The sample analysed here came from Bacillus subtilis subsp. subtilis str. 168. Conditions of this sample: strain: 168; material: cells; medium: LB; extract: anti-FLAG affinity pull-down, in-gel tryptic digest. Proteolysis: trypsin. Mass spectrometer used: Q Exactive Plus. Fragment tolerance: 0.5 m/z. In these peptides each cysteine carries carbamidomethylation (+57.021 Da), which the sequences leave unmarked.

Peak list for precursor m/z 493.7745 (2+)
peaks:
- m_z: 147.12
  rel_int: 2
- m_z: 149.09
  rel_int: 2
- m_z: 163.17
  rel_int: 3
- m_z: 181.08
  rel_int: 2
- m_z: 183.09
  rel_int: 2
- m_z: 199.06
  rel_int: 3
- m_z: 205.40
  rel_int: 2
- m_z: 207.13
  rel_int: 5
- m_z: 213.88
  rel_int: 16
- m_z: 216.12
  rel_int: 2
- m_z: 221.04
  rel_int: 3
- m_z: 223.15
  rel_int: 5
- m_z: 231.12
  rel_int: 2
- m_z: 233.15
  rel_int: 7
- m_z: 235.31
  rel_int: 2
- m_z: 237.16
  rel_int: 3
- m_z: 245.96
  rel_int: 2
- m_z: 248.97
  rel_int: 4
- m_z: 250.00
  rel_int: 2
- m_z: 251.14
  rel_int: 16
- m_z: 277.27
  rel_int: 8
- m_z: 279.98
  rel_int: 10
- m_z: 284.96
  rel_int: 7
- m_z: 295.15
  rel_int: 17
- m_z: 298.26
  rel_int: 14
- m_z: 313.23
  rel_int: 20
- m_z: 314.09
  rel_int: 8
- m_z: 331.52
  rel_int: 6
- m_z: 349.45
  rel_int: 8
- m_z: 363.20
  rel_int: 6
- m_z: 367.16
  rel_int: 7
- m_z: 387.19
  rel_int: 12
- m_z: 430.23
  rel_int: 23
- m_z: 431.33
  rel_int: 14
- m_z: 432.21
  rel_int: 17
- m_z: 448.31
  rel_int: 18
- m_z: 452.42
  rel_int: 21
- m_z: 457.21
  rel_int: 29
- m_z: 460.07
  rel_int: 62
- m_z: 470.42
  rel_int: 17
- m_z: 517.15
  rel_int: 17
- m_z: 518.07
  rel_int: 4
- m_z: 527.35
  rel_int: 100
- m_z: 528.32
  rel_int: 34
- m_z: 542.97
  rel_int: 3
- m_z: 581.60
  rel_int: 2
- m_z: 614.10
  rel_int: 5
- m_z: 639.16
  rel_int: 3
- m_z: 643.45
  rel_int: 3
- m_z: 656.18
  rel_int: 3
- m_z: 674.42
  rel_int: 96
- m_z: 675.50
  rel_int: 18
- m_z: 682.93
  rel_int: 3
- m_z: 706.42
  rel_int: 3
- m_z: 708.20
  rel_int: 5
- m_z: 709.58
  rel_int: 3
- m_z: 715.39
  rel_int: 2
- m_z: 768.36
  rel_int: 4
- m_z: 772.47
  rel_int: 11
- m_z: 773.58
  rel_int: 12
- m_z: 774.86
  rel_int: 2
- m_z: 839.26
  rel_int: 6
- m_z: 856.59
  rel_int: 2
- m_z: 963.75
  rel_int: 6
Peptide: GGVVFGPTPR
Match confidence: high
Monoisotopic mass: 985.5345 Da
Error: -0.1 ppm
Matched intensity: 57%
Bond coverage: 5 of 9
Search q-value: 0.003
Source protein: Large ribosomal subunit protein uL4 (rplD, P42921)
Location: 86-95
Peptide ends: one end was not made by the enzyme
Stretches of unproven order: G1-V3, P7-T8, P9-R10
Fragment matches: 295.15 (b4-H2O), 313.23 (b4), 387.19 (y7²⁺), 452.42 (y4-H2O), 460.07 (b5), 470.42 (y4), 517.15 (b6), 518.07 (b6 M+1), 527.35 (y5), 528.32 (y5 M+1), 674.42 (y6), 675.50 (y6 M+1), 715.39 (b8), 773.58 (y7)